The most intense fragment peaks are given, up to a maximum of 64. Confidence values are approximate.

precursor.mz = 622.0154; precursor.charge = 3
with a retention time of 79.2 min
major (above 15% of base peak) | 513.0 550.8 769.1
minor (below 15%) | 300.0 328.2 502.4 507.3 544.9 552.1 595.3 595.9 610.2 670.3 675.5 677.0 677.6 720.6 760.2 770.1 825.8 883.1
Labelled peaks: {"y11(2+)": 595.3, "y12(2+) +Y": 677.0, "y13(2+) +S": 720.6, "y14(2+) +P": 769.1, "y14(3+)": 513.0, "y15(2+) +I": 825.8, "y15(3+)": 550.8, "y16(2+) +D": 883.1, "y14-H2O(2+)": 760.2}
Best hit: VDIPSYSVK[Label:13C(6)15N(2)]PGQTISVR[Label:13C(6)15N(4)] (prob. 0.99)
Mods: a heavy SILAC label on K9 and a heavy SILAC label on R17
Elemental formula: C70[13C]12H136N16[15N]6O26
Error: +1.2 ppm
Share of listed intensity explained: 92%
Bond coverage: 6 of 16
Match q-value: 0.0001
Source protein: Small ribosomal subunit protein uS4 (rpsD, A6QHQ3)
Organism: Staphylococcus aureus
Observed mass: 1863.024 Da

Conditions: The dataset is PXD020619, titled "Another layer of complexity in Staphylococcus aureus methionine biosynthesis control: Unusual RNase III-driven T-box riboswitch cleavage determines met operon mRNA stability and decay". Sample origin: Staphylococcus aureus subsp. aureus str. Newman. Proteolysis was carried out with trypsin. Fragmentation was done with CID. Fragments were measured at unit resolution, so match them within 0.5 m/z.